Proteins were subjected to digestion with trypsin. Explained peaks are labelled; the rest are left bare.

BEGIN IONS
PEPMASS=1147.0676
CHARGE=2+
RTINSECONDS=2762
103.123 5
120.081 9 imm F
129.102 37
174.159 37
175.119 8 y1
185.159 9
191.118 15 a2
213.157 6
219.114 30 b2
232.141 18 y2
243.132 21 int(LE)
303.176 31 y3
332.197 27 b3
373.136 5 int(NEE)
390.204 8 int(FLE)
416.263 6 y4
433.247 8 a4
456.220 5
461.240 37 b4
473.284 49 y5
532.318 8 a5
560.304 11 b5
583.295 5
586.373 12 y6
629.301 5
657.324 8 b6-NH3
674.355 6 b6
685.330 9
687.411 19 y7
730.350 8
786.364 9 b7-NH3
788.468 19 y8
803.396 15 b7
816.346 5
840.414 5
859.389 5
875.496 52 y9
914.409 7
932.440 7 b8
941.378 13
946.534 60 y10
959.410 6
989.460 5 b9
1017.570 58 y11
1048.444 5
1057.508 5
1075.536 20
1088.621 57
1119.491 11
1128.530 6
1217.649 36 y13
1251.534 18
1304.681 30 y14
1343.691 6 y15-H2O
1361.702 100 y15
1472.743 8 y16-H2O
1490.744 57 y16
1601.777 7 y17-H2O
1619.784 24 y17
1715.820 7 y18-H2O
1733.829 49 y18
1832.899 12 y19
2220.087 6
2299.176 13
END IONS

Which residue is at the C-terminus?
Arginine, i.e. R.

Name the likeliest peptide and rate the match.
AFLEVNEEGSEAAASTTIGIAGR, probability 99%

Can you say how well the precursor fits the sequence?
By calculation the m/z is 1147.0690, which means an error of -1.2 ppm.

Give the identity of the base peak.
m/z 1361.702, ion y15, the last 15 residues (GSEAAASTTIGIAGR), charge 1+.